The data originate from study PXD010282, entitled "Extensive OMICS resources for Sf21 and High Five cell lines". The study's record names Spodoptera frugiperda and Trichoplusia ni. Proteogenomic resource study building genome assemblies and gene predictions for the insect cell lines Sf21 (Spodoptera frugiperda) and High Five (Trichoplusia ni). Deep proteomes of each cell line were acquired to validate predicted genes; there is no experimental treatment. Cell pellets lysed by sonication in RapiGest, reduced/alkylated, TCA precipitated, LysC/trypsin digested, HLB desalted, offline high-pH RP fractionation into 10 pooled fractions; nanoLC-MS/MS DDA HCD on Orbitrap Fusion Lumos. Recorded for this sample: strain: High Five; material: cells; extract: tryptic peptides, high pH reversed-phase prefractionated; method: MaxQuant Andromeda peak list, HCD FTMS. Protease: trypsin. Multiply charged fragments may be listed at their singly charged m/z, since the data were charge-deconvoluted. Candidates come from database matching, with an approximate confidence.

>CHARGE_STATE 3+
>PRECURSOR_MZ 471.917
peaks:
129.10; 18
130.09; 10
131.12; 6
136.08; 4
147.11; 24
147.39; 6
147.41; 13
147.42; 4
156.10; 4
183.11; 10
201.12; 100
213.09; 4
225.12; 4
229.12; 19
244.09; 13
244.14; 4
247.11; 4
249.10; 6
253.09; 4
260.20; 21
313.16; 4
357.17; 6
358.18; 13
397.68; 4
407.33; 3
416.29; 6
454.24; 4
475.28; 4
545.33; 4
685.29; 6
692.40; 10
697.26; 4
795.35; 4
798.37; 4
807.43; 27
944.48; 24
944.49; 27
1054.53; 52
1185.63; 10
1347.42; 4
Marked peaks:
ion	m/z
y1	147.11
y2	260.20
y4	416.29
y5	545.33
y6	692.40
y7	807.43
y8	944.49
y10	1185.63
b2	229.12
y1-H2O	129.10
y1-NH3	130.09
y9-H2O	1054.53
a2	201.12
internal-HD	253.09
Match: DLLQHDFEGVLK (confidence 99%)
Chemical formula: C64H100N16O20
Monoisotopic mass: 1412.7300 Da
Share of listed intensity explained: 67%
Bonds covered: 8 of 11
Precursor neutral mass: 1412.729 Da
Residues whose order the peaks leave open: D1-L2, L3-Q4, G9-V10